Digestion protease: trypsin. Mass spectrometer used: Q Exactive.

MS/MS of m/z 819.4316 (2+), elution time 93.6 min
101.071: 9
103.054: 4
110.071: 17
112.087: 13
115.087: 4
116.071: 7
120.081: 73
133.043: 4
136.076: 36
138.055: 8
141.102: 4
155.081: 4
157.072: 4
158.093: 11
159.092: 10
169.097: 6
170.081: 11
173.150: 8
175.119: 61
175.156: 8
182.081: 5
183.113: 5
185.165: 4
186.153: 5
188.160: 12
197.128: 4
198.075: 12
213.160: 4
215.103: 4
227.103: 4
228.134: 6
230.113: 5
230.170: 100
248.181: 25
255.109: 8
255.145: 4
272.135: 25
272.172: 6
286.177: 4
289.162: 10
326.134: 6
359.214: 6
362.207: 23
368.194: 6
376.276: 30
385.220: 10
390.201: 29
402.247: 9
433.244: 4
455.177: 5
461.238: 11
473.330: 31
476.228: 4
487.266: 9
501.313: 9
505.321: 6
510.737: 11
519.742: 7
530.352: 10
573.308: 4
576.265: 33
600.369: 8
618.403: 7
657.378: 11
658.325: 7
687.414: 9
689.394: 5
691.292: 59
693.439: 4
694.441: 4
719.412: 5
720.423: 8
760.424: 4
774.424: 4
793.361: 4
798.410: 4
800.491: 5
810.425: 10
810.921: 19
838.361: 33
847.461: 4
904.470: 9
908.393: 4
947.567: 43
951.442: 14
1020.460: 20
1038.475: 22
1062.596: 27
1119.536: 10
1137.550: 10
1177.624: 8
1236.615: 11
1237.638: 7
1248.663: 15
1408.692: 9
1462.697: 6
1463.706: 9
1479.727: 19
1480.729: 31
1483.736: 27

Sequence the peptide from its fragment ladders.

For the precursor at m/z 819.4316 in charge state 2+, the neutral mass is 1636.849 Da.

y series from the C-terminal end, starting value H2O + H+ (19.018):
y1 175.119: +156.101 = R
y2 289.162: +114.043 = N
y3 402.247: +113.085 = L/I
y4 501.313: +99.066 = V
y6 687.414: +186.101 = possibly S + V
y8 947.567: +260.153 = possibly F + L/I
y9 1062.596: +115.029 = D
y10 1177.624: +115.028 = D
y11 1248.663: +71.039 = A
The whole peptide (MH+) lies 389.19 above the last y ion, matching C(+57.02) with the terminal +229.16

Take a proton (1.007) as the start and read the b series from the N-terminus:
b1 390.201: +389.194 = C(+57.02) with the terminal +229.16
b2 461.238: +71.037 = A
b3 576.265: +115.027 = D
b4 691.292: +115.027 = D
b5 838.361: +147.069 = F
b6 951.442: +113.081 = L/I
b7 1038.475: +87.033 = S
b8 1137.550: +99.075 = V
b9 1236.615: +99.065 = V
Remaining mass between the last b ion and MH+ - H2O: 383.23 = unidentified residues

The peptide [TMT6plex]-C[Carbamidomethyl]ADDFLSVVLNR is the match, with a theoretical mass of 1636.845 Da. The mass differences alone cannot distinguish L from I.

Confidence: 0.99
Fragment annotation:
  112.087 imm. R-17
  120.081 imm. F
  133.043 imm. C(cam)
  158.093 y1-17
  175.119 y1
  185.165 internal VL-28
  213.160 internal VL
  228.134 internal LN
  230.170 intact tag
  272.135 y2-17
  286.177 internal SVV
  289.162 y2
  362.207 a1
  385.220 y3-17
  390.201 b1
  402.247 y3
  433.244 a2
  461.238 b2
  501.313 y4
  576.265 b3
  687.414 y6
  691.292 b4
  810.425 prec-18^2+
  810.921 prec-17^2+
  838.361 b5
  947.567 y8
  951.442 b6
  1020.460 b7-18
  1038.475 b7
  1062.596 y9
  1119.536 b8-18
  1137.550 b8
  1177.624 y10
  1236.615 b9
  1248.663 y11